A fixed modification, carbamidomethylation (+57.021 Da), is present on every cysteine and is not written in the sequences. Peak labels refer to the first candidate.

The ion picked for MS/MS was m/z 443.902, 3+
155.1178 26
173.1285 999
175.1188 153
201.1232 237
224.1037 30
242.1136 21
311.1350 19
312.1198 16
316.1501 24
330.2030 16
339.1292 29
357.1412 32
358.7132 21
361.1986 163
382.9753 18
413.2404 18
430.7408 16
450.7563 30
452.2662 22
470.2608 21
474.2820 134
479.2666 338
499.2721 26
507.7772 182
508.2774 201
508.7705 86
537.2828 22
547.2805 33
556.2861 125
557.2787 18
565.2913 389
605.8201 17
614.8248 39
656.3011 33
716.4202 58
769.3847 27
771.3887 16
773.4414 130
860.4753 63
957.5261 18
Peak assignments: 173.1285: a2, 175.1188: y1, 201.1232: b2, 224.1037: internal GPS-H2O, 242.1136: internal GPS, 316.1501: b3, 357.1412: internal DGPS, 358.7132: y4^2, 361.1986: y2, 430.7408: y6^2, 470.2608: y7-H2O^2, 474.2820: y3, 479.2666: y7^2, 507.7772: y8^2, 508.2774: y8^2 M+1, 556.2861: y9-H2O^2, 565.2913: y9^2, 605.8201: y10-H2O^2, 614.8248: y10^2, 716.4202: y4, 773.4414: y5, 860.4753: y6, 957.5261: y7
Best match: TVDGPSGK[+114.0429]LWR
Match probability: 99%
Other contenders: none close
Mods: a diglycine remnant of ubiquitin on K8; Molecular formula: C58H92N18O18; Monoisotopic mass: 1328.6837 Da; Matched intensity: 88%; Protein match: Glyceraldehyde-3-phosphate dehydrogenase (GAPDH, P04406); Position in protein: 187-197; Organism: Homo sapiens; Order not shown by the fragments: none

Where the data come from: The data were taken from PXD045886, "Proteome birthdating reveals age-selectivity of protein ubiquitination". The origin of the sample is Homo sapiens. The study develops proteome birthdating, which barcodes proteins by their time of synthesis with NeuCode isotopic lysine labels, to measure turnover and the age distribution of ubiquitinated proteins in human cells. These two runs are vehicle (DMSO) treated replicates. Cell lysis in urea, trypsin or Lys-C digestion (S-Trap), optional Ke-GG antibody enrichment of ubiquitin remnant peptides or high-pH StageTip fractionation; nanoLC C18 120 min gradient on Orbitrap Fusion Lumos, DDA with 500K MS1 for NeuCode quantification. Conditions of this sample: treatment: vehicle (DMSO). Proteins were digested with trypsin. MS2 spectra: HCD, acquired on Orbitrap Fusion Lumos.